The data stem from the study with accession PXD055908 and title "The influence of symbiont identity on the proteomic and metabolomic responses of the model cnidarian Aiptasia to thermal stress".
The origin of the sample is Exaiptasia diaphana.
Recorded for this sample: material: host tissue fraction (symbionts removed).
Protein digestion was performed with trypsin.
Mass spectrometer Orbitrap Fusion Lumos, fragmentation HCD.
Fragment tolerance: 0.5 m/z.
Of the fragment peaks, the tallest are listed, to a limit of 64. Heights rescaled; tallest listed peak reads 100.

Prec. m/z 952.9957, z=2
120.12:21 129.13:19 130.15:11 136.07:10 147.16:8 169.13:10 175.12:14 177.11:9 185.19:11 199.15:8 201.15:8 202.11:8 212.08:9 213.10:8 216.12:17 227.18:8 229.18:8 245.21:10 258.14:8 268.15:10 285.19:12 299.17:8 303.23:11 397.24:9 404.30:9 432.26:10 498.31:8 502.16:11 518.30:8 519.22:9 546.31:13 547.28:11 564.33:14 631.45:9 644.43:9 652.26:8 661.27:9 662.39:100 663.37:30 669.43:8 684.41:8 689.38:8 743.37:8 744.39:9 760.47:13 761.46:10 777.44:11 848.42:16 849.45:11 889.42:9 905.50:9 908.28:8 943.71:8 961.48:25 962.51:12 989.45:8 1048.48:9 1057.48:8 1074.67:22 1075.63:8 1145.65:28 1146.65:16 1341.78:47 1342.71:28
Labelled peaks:
mz,ion
175.12,y1+ +R
662.39,y5+
777.44,y6+ +D
848.42,y7+ +A
961.48,y8+ +L
1074.67,y9+ +L
1145.65,y10+ +A
1341.78,y12+ +PV
216.12,b2+ +(cam)-TG
303.23,b3+ +S
564.33,b5+ +FN
661.27,b6+ +P
760.47,b7+ +V
199.15,b2-NH3+
285.19,b3-H2O+
432.26,b4-H2O+
546.31,b5-H2O+
743.37,b7-NH3+
644.43,y5-H2O+ or b6-NH3+
120.12,imm F
136.07,imm Y
663.37,y5+ isotope
849.45,y7+ isotope
962.51,y8+ isotope
1075.63,y9+ isotope
1146.65,y10+ isotope
1342.71,y12+ isotope
Ranked matches: {"(cam)-TGSFNPVALLADPQYVR": 0.70}
Neutral mass: 1903.977 Da